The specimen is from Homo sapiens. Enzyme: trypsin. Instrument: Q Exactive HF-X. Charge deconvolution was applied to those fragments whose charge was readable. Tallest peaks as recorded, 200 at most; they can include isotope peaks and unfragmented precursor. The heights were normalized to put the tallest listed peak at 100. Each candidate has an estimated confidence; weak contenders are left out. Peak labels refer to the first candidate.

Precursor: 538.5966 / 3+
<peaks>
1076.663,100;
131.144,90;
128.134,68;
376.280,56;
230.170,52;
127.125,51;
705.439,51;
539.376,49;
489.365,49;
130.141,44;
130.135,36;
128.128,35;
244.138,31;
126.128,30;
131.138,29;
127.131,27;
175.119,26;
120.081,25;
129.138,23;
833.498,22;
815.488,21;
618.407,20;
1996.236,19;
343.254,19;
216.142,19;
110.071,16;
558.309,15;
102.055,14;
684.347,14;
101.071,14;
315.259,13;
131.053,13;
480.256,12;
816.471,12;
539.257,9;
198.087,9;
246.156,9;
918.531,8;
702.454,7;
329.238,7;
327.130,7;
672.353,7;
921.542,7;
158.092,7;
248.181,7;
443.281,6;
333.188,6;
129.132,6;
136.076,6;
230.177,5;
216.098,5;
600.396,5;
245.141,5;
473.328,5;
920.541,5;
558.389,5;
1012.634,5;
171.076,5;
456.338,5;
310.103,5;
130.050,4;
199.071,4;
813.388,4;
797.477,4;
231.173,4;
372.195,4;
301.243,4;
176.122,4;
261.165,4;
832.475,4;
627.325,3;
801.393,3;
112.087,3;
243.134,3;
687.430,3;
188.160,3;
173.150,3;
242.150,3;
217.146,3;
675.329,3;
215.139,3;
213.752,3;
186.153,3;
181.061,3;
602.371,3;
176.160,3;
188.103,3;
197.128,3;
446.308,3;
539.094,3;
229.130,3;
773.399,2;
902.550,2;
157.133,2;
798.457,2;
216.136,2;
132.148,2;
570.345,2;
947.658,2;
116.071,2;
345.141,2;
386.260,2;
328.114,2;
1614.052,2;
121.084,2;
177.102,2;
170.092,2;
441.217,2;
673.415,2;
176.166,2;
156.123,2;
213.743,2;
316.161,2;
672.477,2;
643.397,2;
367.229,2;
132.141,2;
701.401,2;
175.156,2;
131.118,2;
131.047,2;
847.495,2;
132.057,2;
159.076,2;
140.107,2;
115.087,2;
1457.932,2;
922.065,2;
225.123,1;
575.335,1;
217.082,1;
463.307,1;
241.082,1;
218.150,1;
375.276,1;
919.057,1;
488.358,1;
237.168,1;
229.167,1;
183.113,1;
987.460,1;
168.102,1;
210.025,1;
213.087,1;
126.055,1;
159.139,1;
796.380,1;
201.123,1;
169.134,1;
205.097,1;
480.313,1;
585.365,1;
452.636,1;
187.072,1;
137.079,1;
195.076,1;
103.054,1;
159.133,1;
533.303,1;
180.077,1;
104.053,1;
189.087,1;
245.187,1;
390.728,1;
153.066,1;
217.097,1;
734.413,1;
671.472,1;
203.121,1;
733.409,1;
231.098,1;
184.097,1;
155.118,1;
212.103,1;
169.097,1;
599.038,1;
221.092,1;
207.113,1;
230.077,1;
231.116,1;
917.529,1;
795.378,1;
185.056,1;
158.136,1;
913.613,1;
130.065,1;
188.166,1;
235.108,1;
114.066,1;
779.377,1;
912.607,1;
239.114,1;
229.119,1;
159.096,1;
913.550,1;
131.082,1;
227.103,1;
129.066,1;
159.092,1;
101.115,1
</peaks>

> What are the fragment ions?
102.055 → E immonium
112.087 → R-NH3 immonium
120.081 → F immonium
121.084 → F immonium isotope
126.128 → tag reporter
127.125 → tag reporter
127.131 → tag reporter
128.128 → tag reporter
128.134 → tag reporter
129.132 → tag reporter
129.138 → tag reporter
130.135 → tag reporter
130.141 → tag reporter
131.138 → tag reporter
131.144 → tag reporter
132.141 → tag reporter isotope
132.148 → tag reporter isotope
158.092 → y1-NH3
175.119 → y1
176.122 → y1 isotope
229.130 → y2-NH3
230.170 → tag ion
246.156 → y2
301.243 → a1
316.161 → y3-NH3
329.238 → b1
333.188 → y3
443.281 → b2
480.256 → y4
558.309 → b3
627.325 → y5
672.353 → b4
684.347 → y6
773.399 → a5
795.378 → y7-H2O
801.393 → b5
813.388 → y7
987.460 → b7

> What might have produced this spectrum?
[TMT6plex]-VNDNEEGFFSAR
How sure: confident